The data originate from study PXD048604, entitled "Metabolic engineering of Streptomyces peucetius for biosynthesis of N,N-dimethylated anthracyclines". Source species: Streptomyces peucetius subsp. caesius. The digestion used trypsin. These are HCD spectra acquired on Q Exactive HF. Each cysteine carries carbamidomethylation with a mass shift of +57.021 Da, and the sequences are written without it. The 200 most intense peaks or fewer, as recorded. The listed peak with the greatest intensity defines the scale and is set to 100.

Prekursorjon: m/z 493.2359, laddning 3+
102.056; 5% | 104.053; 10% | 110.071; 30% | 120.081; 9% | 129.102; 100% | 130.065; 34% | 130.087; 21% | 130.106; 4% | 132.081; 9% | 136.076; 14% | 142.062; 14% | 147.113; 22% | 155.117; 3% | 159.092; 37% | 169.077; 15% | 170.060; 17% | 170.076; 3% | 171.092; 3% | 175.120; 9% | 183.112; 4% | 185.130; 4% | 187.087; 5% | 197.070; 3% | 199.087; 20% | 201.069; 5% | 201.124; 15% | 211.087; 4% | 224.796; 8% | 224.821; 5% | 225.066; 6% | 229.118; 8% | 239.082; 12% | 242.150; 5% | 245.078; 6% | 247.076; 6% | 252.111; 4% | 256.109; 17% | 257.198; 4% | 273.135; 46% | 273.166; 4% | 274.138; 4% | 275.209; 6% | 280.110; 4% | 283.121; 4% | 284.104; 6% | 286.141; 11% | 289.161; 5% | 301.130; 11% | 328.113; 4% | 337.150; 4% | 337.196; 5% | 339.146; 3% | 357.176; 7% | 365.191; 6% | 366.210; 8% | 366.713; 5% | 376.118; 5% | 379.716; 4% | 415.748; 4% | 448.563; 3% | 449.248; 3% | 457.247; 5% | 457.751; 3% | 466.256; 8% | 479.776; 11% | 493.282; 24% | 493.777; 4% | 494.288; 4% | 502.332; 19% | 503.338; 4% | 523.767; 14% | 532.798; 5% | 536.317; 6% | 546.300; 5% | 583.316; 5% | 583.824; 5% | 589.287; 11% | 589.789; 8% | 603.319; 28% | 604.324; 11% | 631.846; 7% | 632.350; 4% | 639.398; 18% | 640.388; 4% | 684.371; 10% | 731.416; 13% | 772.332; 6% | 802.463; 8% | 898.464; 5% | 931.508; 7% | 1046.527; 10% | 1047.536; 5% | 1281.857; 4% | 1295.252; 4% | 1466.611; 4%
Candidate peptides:
- NWMDEYHGGLKK: 98%
Mods: none
Elemental formula: C66H96N18O19S
Theoretical neutral mass: 1476.6820 Da
Bonds covered: 8 of 11
Source protein: Ketol-acid reductoisomerase (NADP(+)) (ilvC, A0ABY6IF96)
Position in protein: 307-318
Species: Streptomyces peucetius
Measured neutral mass: 1476.686 Da
Peak annotations:
m/z 129.102: y_1-H2O
m/z 273.135: a_2
m/z 159.092: imm. W
m/z 110.071: imm. H
m/z 147.113: y_1
m/z 130.087: y_1-NH3
m/z 502.332: y_5
m/z 639.398: y_6
m/z 136.076: imm. Y
m/z 523.767: y_9++
m/z 301.130: b_2
m/z 589.287: y_10++
m/z 1046.527: y_9
m/z 104.053: imm. M
m/z 466.256: y_8++
m/z 802.463: y_7
m/z 589.789: y_10++ isotope
m/z 931.508: y_8
m/z 365.191: internal-HGGL
m/z 284.104: b_2-NH3
m/z 275.209: y_2
m/z 376.118: internal-MDE
m/z 457.247: y_8-H2O++
m/z 1047.536: y_9 isotope
m/z 102.056: imm. E
m/z 503.338: y_5 isotope
m/z 274.138: a_2 isotope
m/z 257.198: y_2-H2O
m/z 283.121: b_2-H2O
m/z 130.106: y_1-H2O isotope
m/z 252.111: internal-HGG
m/z 457.751: y_8-H2O++ isotope
Probably co-isolated: KLAAENGVDLGAVKGTGVGGR (4+), giving y_1 175.120, y_3 289.161, y_6 546.300, y_7 603.319, b_7 684.371, y_8 731.416, b_9 898.464